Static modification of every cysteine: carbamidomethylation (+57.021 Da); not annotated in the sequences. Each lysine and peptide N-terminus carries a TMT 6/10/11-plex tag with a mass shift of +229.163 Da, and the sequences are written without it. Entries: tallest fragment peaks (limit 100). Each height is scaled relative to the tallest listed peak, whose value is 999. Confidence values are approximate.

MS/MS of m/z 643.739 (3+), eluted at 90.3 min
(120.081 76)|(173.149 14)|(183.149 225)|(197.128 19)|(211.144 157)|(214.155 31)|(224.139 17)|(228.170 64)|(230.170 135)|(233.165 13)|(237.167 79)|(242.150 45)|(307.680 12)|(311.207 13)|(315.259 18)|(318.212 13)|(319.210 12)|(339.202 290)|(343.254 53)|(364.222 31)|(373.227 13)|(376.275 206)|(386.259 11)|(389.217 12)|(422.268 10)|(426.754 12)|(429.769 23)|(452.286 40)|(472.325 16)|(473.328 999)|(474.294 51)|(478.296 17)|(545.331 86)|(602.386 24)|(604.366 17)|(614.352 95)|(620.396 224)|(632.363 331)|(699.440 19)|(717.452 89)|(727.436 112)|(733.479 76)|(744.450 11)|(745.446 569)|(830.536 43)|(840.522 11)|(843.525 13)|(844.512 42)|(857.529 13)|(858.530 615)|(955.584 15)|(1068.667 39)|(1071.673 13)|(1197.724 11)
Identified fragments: {"y2": 473.328, "b6": 858.530, "b5": 745.446, "b4": 632.363, "PIQ internal": 339.202, "LP-CO internal": 183.149, "y3": 620.396, "y1": 376.275, "LP internal": 211.144, "cleaved tag": 230.170, "b5-H2O": 727.436, "b4-H2O": 614.352, "a5": 717.452, "b3": 545.331, "y2²⁺": 237.167, "immonium F": 120.081, "y4": 733.479, "b1": 343.254, "b2": 474.294, "IQ internal": 242.150, "a6": 830.536, "y5-NH3": 844.512, "LPIQ internal": 452.286, "b8": 1068.667, "IQ-CO internal": 214.155, "y3-H2O": 602.386, "a1": 315.259, "a4": 604.366, "b7": 955.584, "y7": 1071.673, "QLF internal": 389.217, "b6-H2O": 840.522}
Candidate: LMASLLPIQLFPK [almost certain]
Formula: C87[13C]8H159N17[15N]2O20S
Intensity explained: 93%
Backbone bonds with an ion: 12 of 12
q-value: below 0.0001
Taxon: Mus musculus
Order taken from the database: none

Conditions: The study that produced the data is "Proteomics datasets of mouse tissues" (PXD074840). The origin of the sample is Mus musculus. Conditions of this sample: strain: C57BL/6N; sex: male and female mixed in TMT set. Digestion: trypsin. Fragmentation by HCD; spectra measured on Orbitrap Exploris 240.